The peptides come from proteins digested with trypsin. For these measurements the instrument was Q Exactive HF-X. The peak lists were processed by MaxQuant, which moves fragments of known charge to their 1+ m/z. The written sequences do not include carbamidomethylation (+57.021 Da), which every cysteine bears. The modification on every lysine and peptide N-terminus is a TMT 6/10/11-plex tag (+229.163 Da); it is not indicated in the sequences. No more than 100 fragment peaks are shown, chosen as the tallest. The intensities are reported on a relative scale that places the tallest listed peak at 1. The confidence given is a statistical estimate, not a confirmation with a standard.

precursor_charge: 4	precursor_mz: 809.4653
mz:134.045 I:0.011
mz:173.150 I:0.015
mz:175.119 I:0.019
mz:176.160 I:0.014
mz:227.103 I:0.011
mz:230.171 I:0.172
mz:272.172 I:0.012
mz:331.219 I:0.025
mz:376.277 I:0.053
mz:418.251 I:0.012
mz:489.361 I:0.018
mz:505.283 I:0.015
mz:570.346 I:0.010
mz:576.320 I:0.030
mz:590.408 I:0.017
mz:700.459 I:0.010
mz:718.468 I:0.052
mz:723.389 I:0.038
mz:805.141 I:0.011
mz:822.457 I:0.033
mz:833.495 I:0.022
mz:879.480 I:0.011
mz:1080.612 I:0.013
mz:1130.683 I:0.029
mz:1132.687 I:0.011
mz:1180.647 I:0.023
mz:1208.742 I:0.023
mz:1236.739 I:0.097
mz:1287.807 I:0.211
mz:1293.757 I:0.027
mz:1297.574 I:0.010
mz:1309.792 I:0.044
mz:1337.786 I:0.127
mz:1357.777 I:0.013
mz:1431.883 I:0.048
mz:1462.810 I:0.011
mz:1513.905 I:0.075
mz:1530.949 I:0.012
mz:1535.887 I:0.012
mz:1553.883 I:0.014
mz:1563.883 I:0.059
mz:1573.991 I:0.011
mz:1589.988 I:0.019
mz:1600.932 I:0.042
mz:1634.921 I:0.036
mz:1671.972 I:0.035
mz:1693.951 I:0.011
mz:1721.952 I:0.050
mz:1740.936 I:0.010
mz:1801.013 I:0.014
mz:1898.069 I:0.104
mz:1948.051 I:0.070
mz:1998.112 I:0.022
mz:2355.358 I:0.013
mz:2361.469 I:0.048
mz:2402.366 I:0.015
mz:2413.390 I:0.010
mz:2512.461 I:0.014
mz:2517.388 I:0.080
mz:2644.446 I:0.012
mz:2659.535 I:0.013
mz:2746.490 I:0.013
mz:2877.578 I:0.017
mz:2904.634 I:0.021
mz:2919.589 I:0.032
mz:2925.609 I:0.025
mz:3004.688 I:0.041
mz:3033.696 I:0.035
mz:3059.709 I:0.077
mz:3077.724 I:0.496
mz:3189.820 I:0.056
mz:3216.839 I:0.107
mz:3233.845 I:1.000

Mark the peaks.
y1 (376.277), y2 (489.361), y3 (590.408), y4 (718.468), y5 (833.495), y7 (1287.807), y9 (1513.905), y10 (1600.932), y11 (1671.972), y12 (1801.013), y13 (1898.069), y16 (2413.390), y16+++ (805.141), y17 (2512.461), y18 (2659.535), y21 (2904.634), b1 (331.219), b2 (418.251), b3 (505.283), b4 (576.320), b5 (723.389), b6 (822.457), b7 (879.480), b8 (1236.739), b9 (1337.786), b11 (1563.883), b12 (1634.921), b13 (1721.952), b15 (1948.051), b17 (2402.366), b18 (2517.388), b20 (2746.490), y4-H2O (700.459), a8 (1208.742), a9 (1309.792), a11 (1535.887), a13 (1693.951), internal-PKD (570.346), tag ion (230.171)

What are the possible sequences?
TSSAFVGKTPEASPEPKDQTLK - 99%

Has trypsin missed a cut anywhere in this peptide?
After K8 and K17; 2 in total.

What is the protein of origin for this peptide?
26S proteasome non-ATPase regulatory subunit 1 (PSMD1, Q99460), residues 303 to 324.

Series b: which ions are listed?
b1, b2, b3, b4, b5, b6, b7, b8, b9, b11, b12, b13, b15, b17, b18 and b20.

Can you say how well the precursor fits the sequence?
+0.1 ppm, based on a calculated m/z of 809.4652.